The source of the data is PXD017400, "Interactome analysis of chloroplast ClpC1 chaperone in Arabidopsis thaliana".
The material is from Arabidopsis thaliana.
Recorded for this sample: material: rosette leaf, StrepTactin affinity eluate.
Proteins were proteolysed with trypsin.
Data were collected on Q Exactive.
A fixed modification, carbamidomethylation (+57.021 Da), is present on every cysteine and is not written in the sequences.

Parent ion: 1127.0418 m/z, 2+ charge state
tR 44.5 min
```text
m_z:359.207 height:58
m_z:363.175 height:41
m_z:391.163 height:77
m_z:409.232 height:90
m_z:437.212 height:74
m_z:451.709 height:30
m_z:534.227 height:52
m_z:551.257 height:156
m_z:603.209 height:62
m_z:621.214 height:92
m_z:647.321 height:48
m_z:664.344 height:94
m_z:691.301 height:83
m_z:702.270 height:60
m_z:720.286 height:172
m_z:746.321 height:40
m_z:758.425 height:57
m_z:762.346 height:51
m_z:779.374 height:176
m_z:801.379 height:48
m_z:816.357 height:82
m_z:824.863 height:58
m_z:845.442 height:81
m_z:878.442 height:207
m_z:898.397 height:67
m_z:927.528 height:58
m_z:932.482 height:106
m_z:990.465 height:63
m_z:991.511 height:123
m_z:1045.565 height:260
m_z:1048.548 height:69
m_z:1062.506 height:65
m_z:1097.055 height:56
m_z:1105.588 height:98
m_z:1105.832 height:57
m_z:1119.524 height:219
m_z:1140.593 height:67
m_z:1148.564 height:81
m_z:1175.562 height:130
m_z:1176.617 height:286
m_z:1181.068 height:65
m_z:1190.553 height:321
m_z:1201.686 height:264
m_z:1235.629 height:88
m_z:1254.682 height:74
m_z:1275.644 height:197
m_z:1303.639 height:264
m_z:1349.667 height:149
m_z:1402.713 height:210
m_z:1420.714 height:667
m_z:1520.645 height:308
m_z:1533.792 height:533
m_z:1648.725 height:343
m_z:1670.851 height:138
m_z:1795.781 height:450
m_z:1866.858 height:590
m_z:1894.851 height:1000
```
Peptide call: DAGFDDVIAEDRTDQFVQVL, high
Modifications: none
Monoisotopic mass: 2252.0597 Da
Matched intensity: 54%
Backbone bonds with an ion: 10 of 19
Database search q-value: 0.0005
Observed mass: 2252.069 Da
Termini: one end was not made by the enzyme
Stretches of unproven order: D1-F4, E10-D11, R12-D14, Q18-L20
Identified fragments: 391.16 is b4, 603.21 is b6-H2O, 621.21 is b6, 702.27 is b7-H2O, 720.29 is b7, 816.36 is b15-NH3++, 824.86 is b15++, 898.40 is b16++, 932.48 is y8-NH3, 1105.59 is y9, 1349.67 is y11, 1402.71 is y12-H2O, 1420.71 is y12, 1520.65 is b14, 1533.79 is y13, 1648.73 is b15, 1795.78 is b16, 1866.86 is a17, 1894.85 is b17